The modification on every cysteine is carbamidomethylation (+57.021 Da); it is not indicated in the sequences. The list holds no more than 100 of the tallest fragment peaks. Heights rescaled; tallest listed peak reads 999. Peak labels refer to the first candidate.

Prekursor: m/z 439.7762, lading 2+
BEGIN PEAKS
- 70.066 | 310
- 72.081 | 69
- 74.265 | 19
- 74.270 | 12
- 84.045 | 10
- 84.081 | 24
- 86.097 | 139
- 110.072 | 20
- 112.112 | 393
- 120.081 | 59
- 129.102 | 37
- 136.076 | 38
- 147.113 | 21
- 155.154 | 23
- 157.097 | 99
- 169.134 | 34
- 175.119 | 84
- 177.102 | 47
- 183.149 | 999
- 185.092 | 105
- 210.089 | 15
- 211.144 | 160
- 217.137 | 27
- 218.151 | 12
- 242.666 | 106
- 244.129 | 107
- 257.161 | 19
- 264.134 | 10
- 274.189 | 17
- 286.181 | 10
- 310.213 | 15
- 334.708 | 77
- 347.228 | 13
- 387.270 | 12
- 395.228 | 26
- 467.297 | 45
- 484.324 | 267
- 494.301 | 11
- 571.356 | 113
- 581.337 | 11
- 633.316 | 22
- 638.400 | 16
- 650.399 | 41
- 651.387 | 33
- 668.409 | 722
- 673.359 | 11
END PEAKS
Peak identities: 175.119 [y1], 274.189 [y2], 387.270 [y3], 484.324 [y4], 242.666 [y4(2+)], 571.356 [y5], 286.181 [y5(2+)], 668.409 [y6], 334.708 [y6(2+)], 211.144 [b2], 395.228 [b4], 257.161 [y2-NH3], 467.297 [y4-NH3], 650.399 [y6-H2O], 651.387 [y6-NH3], 183.149 [a2], 157.097 [int PS-CO], 185.092 [int PS], 310.213 [int PIV], 494.301 [int PSPIV], 70.066 [imm(P)], 72.081 [imm(V)], 86.097 [imm(L/I)]
Suggested sequence: (+26.02)-ALPSPIVR
Confidence in the match: 0.85
Other candidates: none found
PTMs: an acetaldehyde adduct on the N-terminus | Monoisotopic mass: 877.5385 Da | Share of listed intensity explained: 78% | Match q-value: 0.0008 | Neutral mass: 877.538 Da | Order not fixed by the main ion series: A1-L2

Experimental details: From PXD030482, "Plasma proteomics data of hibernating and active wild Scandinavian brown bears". Species sampled: Ursus arctos arctos. The sample: material: blood plasma (EDTA); extract: 50K MWCO filter permeate. The proteins underwent trypsin digestion. The instrument was Q Exactive HF, and the fragmentation method was HCD.